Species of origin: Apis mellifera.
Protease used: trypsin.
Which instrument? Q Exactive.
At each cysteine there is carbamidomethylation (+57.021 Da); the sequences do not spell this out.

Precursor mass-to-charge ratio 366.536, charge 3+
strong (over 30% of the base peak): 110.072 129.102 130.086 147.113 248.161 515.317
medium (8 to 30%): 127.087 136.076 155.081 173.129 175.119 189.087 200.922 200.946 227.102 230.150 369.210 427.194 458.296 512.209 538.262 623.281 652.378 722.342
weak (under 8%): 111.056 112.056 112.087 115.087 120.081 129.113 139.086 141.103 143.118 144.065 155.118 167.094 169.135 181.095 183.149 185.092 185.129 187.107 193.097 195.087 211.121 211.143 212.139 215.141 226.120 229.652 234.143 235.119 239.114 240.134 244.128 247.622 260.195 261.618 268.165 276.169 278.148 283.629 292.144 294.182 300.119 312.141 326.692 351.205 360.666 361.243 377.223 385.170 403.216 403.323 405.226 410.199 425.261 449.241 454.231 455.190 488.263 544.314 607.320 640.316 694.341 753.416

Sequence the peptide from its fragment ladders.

At charge 3+, a precursor m/z of 366.536 gives a neutral mass of 1096.586 Da.

y ions read from the C-terminal end; the starting point is water plus a proton (19.018):
y1 147.113: +128.095 = K
y2 248.161: +101.048 = T
y3 361.243: +113.082 = L/I
y4 458.296: +97.053 = P
y5 515.317: +57.021 = G
y6 652.378: +137.061 = H
y7 753.416: +101.038 = T
Between the last y ion and the whole peptide (MH+): 344.18 = residues not identified by this step

Sequence with mass gaps: [344.18]THGPLTK. Mass does not tell L from I, so L stands for either.

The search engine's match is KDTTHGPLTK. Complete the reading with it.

344.18 = KDT (calculated 344.170)
Whole peptide: calculated 1096.588 Da, measured 1096.586.

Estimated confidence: very strong
Fragment matches: y1 +K 147.113, y2 +T 248.161, y3 +L 361.243, y4 +P 458.296, y4++ 229.652, y5 +G 515.317, y6 +H 652.378, y6++ 326.692, y7 +T 753.416, b2 +KD 244.128, b5++ +TTH 292.144, y1-H2O 129.102, y1-NH3 130.086, y2-H2O 230.150, b2-H2O 226.120, b2-NH3 227.102, b5-NH3++ 283.629, b6-NH3 623.281, b6-NH3++ 312.141, b7-NH3++ 360.666, internal GP-CO 127.087, internal GP 155.081, internal HG-CO 167.094, internal PL-CO 183.149, internal HG 195.087, internal PL 211.143, internal LT 215.141, internal TH 239.114, internal GPL 268.165, internal GPLT 369.210, internal HGPL 405.226, internal DTTH 455.190, immonium H 110.072